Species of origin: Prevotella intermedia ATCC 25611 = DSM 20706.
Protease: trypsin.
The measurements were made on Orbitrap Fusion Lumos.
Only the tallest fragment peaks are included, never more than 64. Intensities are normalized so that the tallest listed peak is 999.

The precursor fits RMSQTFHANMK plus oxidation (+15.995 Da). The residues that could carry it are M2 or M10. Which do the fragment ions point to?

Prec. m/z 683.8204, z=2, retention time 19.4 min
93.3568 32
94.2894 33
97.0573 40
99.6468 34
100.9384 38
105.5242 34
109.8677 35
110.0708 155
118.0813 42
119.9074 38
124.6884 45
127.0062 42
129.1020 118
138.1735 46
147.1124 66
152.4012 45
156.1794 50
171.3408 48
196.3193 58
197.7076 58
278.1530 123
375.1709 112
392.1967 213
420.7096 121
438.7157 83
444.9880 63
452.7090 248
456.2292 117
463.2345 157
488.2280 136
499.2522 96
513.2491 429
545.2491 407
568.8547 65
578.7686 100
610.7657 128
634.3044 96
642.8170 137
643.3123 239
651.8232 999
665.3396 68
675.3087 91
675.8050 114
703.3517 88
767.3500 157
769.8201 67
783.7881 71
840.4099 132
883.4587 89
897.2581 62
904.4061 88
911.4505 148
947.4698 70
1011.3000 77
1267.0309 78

A modification at M2 accounts for y3 at 392.1967, b7++ at 452.7090 and b9++ at 545.2491, whereas one at M10 does not. The residue carrying it is M2: RM[Oxidation]SQTFHANMK.

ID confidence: 99%
Annotated peaks:
147.11,y1
278.15,y2
392.20,y3
463.23,y4
767.35,b6
904.41,b7
452.71,b7++
488.23,b8++
545.25,b9++
610.77,b10++
129.10,y1-H2O
375.17,y3-NH3
703.35,b6-CH4SO
840.41,b7-CH4SO
911.45,b8-CH4SO
651.82,precursor-CH4SO++
675.31,precursor-NH3++
110.07,imm(H)
675.81,precursor-NH3++ isotope